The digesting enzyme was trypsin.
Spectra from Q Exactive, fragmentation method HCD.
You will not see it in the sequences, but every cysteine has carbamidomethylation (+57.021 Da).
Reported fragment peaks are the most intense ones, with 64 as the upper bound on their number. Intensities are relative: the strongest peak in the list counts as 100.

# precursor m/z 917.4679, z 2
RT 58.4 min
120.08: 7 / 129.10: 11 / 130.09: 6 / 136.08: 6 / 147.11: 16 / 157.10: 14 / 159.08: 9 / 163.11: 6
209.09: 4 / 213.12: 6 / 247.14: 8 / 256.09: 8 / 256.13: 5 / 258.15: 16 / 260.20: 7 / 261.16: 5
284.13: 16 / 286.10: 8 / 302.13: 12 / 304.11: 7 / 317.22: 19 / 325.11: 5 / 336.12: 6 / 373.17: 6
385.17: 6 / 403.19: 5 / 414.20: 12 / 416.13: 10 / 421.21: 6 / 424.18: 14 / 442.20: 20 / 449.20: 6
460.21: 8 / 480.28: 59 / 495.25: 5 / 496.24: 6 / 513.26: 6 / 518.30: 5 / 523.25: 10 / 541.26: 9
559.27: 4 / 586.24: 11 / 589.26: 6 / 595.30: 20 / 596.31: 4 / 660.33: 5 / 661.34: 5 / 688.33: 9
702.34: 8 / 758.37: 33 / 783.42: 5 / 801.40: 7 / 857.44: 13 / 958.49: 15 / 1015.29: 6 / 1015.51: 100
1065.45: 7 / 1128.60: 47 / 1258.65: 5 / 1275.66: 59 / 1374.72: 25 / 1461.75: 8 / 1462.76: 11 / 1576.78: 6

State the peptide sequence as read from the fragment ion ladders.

Precursor m/z = 917.4679, charge = 2+, neutral mass = 1832.921 Da.

y fragments, read from the C-terminus, starting with one water and one proton (19.018):
y1 147.11: +128.09 = K
y2 260.20: +113.09 = L/I
y3 317.22: +57.02 = G
y4 480.28: +163.06 = Y
y5 595.30: +115.02 = D
y6 758.37: +163.07 = Y
y7 857.44: +99.07 = V
y8 958.49: +101.05 = T
y9 1015.51: +57.02 = G
y10 1128.60: +113.09 = L/I
y11 1275.66: +147.06 = F
y12 1374.72: +99.06 = V
y13 1461.75: +87.03 = S
y14 1576.78: +115.03 = perhaps D
Last y -> MH+ (whole peptide): 257.15 = a mass that would fit E + K, or R + T

b ladder, starting at 1.007 for a proton, read from the N-terminus:
b ion 157.10: +156.09 = a mass that would fit R, or G + V
b ion 258.15: +101.05 = T
b ion 373.17: +115.02 = perhaps D
b ion 460.21: +87.04 = S
b ion 559.27: +99.06 = V

These singly charged ions give only part of the sequence: [156.09]T[115.02]SVFLGTVYDYGLK. I and L are not distinguished.

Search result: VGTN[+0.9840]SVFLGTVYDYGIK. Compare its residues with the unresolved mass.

156.09 = VG (calculated 156.090)
115.02 = N[+0.9840] (calculated 115.027)
Total: 1832.920 Da calculated, 1832.921 Da from the precursor.

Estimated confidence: very high, 99%
Fragment assignments: 147.11 y1+; 260.20 y2+; 317.22 y3+; 480.28 y4+; 595.30 y5+; 758.37 y6+; 857.44 y7+; 958.49 y8+; 1015.51 y9+; 1128.60 y10+; 1275.66 y11+; 1374.72 y12+; 1461.75 y13+; 1576.78 y14+; 157.10 b2+; 258.15 b3+; 373.17 b4+; 460.21 b5+; 559.27 b6+; 130.09 y1-NH3+; 1258.65 y11-NH3+; 442.20 b5-H2O+; 541.26 b6-H2O+; 688.33 b7-H2O+; 801.40 b8-H2O+; 129.10 a2+; 159.08 int(GT); 247.14 int(VF); 261.16 int(FL); 284.13 int(N[+0.9840]SV-H2O); 286.10 int(TN[+0.9840]S-H2O); 302.13 int(N[+0.9840]SV); 304.11 int(TN[+0.9840]S); 336.12 int(DYG); 421.21 int(GTVY); 449.20 int(N[+0.9840]SVF); 120.08 immonium F; 136.08 immonium Y; 1462.76 y13+ M+1